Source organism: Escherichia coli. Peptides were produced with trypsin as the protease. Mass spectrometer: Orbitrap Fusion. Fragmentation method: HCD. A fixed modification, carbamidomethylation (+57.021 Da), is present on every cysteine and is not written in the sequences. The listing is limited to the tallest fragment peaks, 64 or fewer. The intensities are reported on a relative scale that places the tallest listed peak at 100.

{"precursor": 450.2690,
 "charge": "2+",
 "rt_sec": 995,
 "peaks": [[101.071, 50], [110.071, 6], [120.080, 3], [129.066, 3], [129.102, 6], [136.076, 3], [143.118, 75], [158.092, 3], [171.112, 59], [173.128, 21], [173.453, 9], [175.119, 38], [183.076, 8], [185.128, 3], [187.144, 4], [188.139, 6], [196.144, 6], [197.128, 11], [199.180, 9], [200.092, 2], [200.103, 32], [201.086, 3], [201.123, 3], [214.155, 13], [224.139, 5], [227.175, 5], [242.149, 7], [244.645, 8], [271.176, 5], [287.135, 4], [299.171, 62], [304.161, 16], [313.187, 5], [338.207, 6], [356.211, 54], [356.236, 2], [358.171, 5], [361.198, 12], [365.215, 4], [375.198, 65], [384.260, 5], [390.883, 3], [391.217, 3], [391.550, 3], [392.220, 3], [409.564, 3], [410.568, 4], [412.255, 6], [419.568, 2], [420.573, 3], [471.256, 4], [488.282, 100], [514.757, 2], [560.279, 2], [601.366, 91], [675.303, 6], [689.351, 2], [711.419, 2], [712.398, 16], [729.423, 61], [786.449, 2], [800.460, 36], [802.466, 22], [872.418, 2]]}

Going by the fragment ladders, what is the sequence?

The neutral mass calculated from the precursor m/z 450.2690 and charge 2+ is 898.523 Da.

Take water plus a proton (19.018) as the start and read the y series from the C-terminus:
y1 175.119: +156.101 = R
y2 304.161: +129.042 = E
y3 375.198: +71.037 = A
y4 488.282: +113.084 = L/I
y5 601.366: +113.084 = L/I
y6 729.423: +128.057 = Q
y7 800.460: +71.037 = A
Going from the last y ion to the whole peptide (MH+): 99.07 = V

b ions: N-terminus first, starting mass one proton (1.007):
b2 171.112: +170.105 = a gap consistent with A + V, or G + L/I
b3 299.171: +128.059 = Q
b4 412.255: +113.084 = L/I

The spectrum matches VAQIIAER, whose calculated mass is 898.524 Da. These steps cannot tell L from I.

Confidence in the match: high, 99%
Peak identities: 175.119 [y1], 304.161 [y2], 375.198 [y3], 488.282 [y4], 244.645 [y4++], 601.366 [y5], 729.423 [y6], 365.215 [y6++], 800.460 [y7], 171.112 [b2], 299.171 [b3], 412.255 [b4], 158.092 [y1-NH3], 287.135 [y2-NH3], 358.171 [y3-NH3], 471.256 [y4-NH3], 711.419 [y6-H2O], 712.398 [y6-NH3], 356.211 [y6-H2O++], 392.220 [y7-NH3++], 143.118 [a2], 271.176 [a3], 384.260 [a4], 183.076 [internal AE-H2O], 185.128 [internal IA], 199.180 [internal II-CO], 200.103 [internal AQ], 201.086 [internal AE], 214.155 [internal QI-CO], 227.175 [internal II], 242.149 [internal QI], 313.187 [internal AQI], 101.071 [immonium Q]